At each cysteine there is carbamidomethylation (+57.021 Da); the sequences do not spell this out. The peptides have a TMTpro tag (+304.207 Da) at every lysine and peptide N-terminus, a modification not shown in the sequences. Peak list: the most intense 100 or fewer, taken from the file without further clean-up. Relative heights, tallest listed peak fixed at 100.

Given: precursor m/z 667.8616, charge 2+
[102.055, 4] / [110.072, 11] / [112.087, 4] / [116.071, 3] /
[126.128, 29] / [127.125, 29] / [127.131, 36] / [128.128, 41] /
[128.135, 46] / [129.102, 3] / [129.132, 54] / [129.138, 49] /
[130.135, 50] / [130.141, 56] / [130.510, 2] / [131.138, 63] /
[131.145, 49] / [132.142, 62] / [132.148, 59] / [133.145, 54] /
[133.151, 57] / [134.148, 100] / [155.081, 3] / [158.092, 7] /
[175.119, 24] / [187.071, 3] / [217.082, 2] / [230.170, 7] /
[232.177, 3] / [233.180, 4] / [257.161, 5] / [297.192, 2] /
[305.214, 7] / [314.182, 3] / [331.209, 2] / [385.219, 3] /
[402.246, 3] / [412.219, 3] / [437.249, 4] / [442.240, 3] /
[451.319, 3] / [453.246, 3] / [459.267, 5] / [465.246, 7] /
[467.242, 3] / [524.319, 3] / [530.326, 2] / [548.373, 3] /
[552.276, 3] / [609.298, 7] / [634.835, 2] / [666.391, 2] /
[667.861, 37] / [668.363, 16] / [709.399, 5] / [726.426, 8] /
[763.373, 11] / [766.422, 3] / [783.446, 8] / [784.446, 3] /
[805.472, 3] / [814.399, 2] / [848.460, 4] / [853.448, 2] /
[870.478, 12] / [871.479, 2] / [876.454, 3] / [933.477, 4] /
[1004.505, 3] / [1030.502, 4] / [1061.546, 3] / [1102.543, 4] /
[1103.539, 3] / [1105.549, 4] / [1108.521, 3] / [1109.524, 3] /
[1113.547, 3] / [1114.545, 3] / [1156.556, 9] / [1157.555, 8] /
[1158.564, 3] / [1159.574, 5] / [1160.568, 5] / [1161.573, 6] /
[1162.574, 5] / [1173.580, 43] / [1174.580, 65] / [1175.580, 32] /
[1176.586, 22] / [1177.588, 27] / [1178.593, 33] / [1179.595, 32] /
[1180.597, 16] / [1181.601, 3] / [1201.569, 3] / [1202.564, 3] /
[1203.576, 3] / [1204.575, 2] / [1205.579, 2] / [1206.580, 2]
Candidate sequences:
1. CSGPGLGAGVR (prob. 0.99)
Elemental formula: C49[13C]7H96N16[15N]2O17S; Calculated monoisotopic mass: 1333.7097 Da; Share of listed intensity explained: 71%; Source protein: Filamin-C (FLNC, Q14315); Position in protein: 1448-1458; Taxon: Homo sapiens
What each peak is: 112.087 is imm R-NH3, 126.128 is reporter, 127.125 is reporter, 127.131 is reporter, 128.128 is reporter, 128.135 is reporter, 129.132 is reporter, 129.138 is reporter, 130.135 is reporter, 130.141 is reporter, 131.138 is reporter, 131.145 is reporter, 132.142 is reporter, 132.148 is reporter, 133.145 is reporter, 133.151 is reporter, 134.148 is reporter, 158.092 is y1-NH3, 175.119 is y1, 257.161 is y2-NH3, 305.214 is whole tag, 314.182 is y3-NH3, 331.209 is y3, 385.219 is y4-NH3, 402.246 is y4, 437.249 is a1, 442.240 is y5-NH3, 453.246 is int(PGLGAG), 459.267 is y5, 465.246 is b1, 552.276 is b2, 609.298 is b3, 667.861 is parent^2+, 668.363 is parent^2+ isotope, 709.399 is y8-NH3, 726.426 is y8, 763.373 is b5, 766.422 is y9-NH3, 783.446 is y9, 784.446 is y9 isotope, 848.460 is a6, 853.448 is y10-NH3, 870.478 is y10, 871.479 is y10 isotope, 876.454 is b6, 933.477 is b7, 1061.546 is b9

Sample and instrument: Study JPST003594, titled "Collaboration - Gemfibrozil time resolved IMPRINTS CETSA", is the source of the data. Species: Homo sapiens. Sample conditions: strain: PC3; fraction: 8. Digestion enzyme: trypsin. Instrument: Q Exactive; fragmentation: HCD.